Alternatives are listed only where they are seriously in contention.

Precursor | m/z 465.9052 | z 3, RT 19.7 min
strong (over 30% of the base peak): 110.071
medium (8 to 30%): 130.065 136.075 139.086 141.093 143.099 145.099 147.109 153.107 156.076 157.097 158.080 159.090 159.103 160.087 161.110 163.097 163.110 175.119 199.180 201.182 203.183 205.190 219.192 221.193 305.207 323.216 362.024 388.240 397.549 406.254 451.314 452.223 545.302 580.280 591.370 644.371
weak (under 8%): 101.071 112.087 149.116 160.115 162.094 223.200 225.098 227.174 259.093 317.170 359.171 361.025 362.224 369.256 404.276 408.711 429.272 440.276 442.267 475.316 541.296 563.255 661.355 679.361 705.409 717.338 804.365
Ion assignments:
ion	m/z
imm. H	110.07
y1	175.12
y4	580.28
imm. W	159.09
y3	452.22
imm. Y	136.08
b1	406.25
y5	717.34
y5 2+	359.17
b3	679.36
b3-H2O	661.36
imm. R-NH3	112.09
imm. Q	101.07
b4 2+	408.71
y6	804.37
y4-NH3	563.26
Assignment: (itraq8)-TWSHQYNR (prob. 99%)
Elemental formula: C55[13C]7H90N19[15N]O17
Error: -4.3 ppm
Explained intensity: 30%
Bonds covered: 6 of 7
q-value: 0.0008
Protein match: Sphingomyelin phosphodiesterase (C7M84_008784, A0A3R7PP68)
Residues: 281-288
Measured neutral mass: 1394.694 Da

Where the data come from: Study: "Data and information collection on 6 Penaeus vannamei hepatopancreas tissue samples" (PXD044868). Sampled organism(s): Penaeus vannamei. Experimental condition: material: hepatopancreas; treatment: white spot syndrome virus infection; time: 12 h post infection. Proteins were subjected to digestion with trypsin. MS/MS acquired on Q Exactive HF.